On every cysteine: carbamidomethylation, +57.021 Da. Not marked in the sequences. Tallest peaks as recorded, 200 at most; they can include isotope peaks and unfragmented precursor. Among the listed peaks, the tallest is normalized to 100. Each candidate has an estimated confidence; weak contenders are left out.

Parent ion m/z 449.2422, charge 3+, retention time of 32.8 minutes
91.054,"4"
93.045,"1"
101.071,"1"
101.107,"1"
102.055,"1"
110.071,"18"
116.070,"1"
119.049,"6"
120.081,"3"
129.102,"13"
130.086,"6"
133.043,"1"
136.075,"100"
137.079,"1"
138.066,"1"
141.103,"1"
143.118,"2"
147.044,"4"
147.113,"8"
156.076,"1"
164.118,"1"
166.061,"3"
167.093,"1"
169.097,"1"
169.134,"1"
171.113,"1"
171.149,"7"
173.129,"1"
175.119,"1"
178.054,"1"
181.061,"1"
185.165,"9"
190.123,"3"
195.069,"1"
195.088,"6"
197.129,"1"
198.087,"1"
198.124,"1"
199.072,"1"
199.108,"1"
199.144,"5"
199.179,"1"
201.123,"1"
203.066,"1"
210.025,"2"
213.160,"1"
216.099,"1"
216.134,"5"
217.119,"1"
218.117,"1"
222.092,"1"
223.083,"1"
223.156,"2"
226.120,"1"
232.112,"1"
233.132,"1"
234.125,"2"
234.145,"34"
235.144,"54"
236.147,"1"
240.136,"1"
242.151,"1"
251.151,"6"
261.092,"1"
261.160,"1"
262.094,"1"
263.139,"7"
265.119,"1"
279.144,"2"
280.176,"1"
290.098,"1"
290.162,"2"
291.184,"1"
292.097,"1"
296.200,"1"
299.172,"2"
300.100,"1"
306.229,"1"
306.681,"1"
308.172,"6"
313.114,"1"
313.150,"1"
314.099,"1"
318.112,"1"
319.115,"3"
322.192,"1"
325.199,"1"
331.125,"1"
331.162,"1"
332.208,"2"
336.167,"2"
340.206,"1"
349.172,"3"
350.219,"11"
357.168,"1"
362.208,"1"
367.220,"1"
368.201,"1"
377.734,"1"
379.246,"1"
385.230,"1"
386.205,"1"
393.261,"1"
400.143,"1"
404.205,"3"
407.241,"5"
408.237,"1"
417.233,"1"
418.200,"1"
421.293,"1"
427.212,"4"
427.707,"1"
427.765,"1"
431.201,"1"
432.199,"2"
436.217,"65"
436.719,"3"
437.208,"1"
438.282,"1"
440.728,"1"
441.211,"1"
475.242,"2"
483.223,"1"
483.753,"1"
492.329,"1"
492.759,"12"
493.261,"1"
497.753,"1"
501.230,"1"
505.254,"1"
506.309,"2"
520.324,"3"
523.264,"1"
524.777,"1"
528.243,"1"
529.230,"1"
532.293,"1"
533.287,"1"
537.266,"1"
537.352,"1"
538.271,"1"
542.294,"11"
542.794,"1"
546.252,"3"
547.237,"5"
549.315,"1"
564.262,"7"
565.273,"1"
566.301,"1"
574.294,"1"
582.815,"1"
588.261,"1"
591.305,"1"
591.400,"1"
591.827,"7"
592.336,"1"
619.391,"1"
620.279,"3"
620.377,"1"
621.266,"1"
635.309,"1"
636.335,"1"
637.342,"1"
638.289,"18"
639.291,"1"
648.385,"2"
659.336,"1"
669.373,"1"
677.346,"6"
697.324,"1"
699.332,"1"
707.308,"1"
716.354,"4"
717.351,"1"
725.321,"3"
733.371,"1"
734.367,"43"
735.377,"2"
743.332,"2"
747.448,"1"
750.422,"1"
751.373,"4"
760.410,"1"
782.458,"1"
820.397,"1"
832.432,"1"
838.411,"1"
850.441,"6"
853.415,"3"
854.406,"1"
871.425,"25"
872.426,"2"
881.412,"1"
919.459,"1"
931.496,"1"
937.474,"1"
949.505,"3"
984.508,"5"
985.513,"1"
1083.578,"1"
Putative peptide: YVVIHGIQSDSK, near certain
Modifications: none
Calculated mass: 1344.7038 Da
Precursor error: +0.7 ppm
From protein: Photosynthetic NDH subunit of subcomplex B 1 (KIW84_076945, A0A9D4VZ51)
Location: 314-325
Observed mass: 1344.705 Da
Annotation: 136.075 is Imm-Y, 436.217 is y8(2+), 235.144 is a2, 734.367 is y7, 234.145 is y2, 871.425 is y8, 110.071 is Imm-H, 129.102 is y1-H2O, 492.759 is y9(2+), 542.294 is y10(2+), 350.219 is int VIH, 185.165 is int VI-CO, 147.113 is y1, 263.139 is b2, 591.827 is y11(2+), 564.262 is y5, 171.149 is int VV-CO, 251.151 is int IH, 195.088 is int HG, 677.346 is y6, 130.086 is y1-NH3, 308.172 is int IHG, 199.144 is int VV, 216.134 is y2-H2O, 407.241 is int VIHG, 984.508 is y9, 547.237 is y5-NH3, 716.354 is y7-H2O, 427.212 is y8-H2O(2+), 853.415 is y8-H2O, 546.252 is y5-H2O, 436.719 is y8(2+) 13C, 349.172 is y3, 223.156 is int IH-CO, 299.172 is int GIQ, 872.426 is y8 13C, 143.118 is int GI-CO, 213.160 is int VI, 331.125 is int QSD, 137.079 is Imm-Y 13C, 669.373 is b6, 362.208 is b3, 171.113 is int GI, 313.114 is int QSD-H2O, 217.119 is y2-NH3, 236.147 is a2 13C, 717.351 is y7-H2O 13C, 493.261 is y9(2+) 13C, 591.305 is b11-H2O(2+), 483.753 is y9-H2O(2+), 533.287 is y10-H2O(2+), 854.406 is y8-NH3, 427.707 is y8-NH3(2+), 386.205 is int GIQS, 782.458 is b7, 659.336 is y6-H2O, 101.071 is Imm-Q, 542.794 is y10(2+) 13C, 167.093 is int HG-CO, 331.162 is y3-H2O, 203.066 is int SD, 242.151 is int IQ, 216.099 is int QS, 306.681 is b5(2+), 1083.578 is y10, 985.513 is y9 13C, 290.098 is int SDS, 198.087 is int QS-H2O, 101.107 is Imm-K

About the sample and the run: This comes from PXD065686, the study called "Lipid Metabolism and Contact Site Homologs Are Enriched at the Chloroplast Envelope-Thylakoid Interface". The sample originates from Lathyrus oleraceus. Sample details: material: chloroplast membrane fraction; extract: sucrose gradient membrane fraction, in-gel tryptic digest. Proteins were cut into peptides with trypsin. Instrument used: Orbitrap Eclipse.